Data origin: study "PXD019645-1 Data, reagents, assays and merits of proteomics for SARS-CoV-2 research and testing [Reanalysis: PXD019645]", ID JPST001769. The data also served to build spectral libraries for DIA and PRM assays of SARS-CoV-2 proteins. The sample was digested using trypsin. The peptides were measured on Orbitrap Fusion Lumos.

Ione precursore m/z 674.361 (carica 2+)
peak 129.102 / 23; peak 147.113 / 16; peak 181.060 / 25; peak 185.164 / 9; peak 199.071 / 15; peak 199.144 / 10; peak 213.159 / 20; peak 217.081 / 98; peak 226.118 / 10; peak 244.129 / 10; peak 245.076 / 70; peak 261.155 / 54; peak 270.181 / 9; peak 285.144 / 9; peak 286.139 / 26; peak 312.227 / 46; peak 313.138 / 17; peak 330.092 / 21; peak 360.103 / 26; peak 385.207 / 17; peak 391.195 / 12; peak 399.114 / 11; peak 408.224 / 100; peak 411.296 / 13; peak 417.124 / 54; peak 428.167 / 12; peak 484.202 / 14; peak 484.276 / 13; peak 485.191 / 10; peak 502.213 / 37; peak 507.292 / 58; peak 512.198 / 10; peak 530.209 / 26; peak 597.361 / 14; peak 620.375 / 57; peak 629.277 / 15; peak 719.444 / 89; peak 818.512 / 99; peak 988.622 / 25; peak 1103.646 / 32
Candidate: DEDGLVVLVFNK
Probability correct: 0.99
Elemental formula: C61H98N14O20; Monoisotopic mass: 1346.7082 Da; Share of listed intensity explained: 87%; Bond coverage: 10 of 11; Order not shown by the fragments: D1-E2
Assigned peaks:
147.113  y1
261.155  y2
408.224  y3
507.292  y4
620.375  y5
719.444  y6
818.512  y7
988.622  y9
1103.646  y10
245.076  b2
360.103  b3
417.124  b4
530.209  b5
629.277  b6
129.102  y1-H2O
244.129  y2-NH3
391.195  y3-NH3
399.114  b4-H2O
512.198  b5-H2O
217.081  a2
502.213  a5
185.164  internal LV-CO
199.144  internal VV
213.159  internal LV
270.181  internal GLV
286.139  internal DGL
312.227  internal LVV
385.207  internal DGLV
411.296  internal VVLV